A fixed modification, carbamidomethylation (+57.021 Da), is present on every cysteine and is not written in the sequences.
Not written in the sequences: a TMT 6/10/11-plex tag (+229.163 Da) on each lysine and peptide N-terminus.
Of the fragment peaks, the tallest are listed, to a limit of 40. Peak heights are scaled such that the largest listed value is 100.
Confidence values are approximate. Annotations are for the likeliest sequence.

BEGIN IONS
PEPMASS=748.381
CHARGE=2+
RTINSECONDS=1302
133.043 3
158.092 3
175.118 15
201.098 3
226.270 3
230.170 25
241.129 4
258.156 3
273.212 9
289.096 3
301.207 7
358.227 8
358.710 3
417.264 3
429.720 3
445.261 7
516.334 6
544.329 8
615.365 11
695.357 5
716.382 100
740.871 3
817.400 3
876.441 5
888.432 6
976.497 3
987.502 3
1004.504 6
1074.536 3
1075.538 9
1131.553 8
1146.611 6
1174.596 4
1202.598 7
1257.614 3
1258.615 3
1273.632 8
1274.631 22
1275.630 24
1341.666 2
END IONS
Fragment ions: 175.118 (y1); 301.207 (b1); 358.227 (b2); 445.261 (b3); 544.329 (b4); 615.365 (b5); 876.441 (b7); 1004.504 (b8); 1075.538 (b9); 1174.596 (b10); 158.092 (y1-NH3); 258.156 (y2-CH4SO); 817.400 (y7-CH4SO); 888.432 (y8-CH4SO); 987.502 (y9-CH4SO); 1074.536 (y10-CH4SO); 1131.553 (y11-CH4SO); 273.212 (a1); 417.264 (a3); 516.334 (a4); 1146.611 (a10); 716.382 (prec-CH4SO²⁺); 133.043 (imm C(cam)); 230.170 (intact tag)
Possible peptides: {"AGSVATCQAVM[Oxidation]R": 0.99}
Modified residues: oxidation on M11; Monoisotopic mass: 1494.7486 Da; Protein match: Pre-mRNA-processing factor 6 (PRPF6, O94906); Taxon: Homo sapiens

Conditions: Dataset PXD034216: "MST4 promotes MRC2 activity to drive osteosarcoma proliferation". The sample material stems from Homo sapiens. Sample conditions: strain: SaOS-2; material: osteosarcoma cells; tmt mix: MST4 overexpression and empty vector control, three replicates each. The peptides result from digestion with trypsin. The peptide ions were fragmented by HCD; the mass spectrometer was Orbitrap Fusion.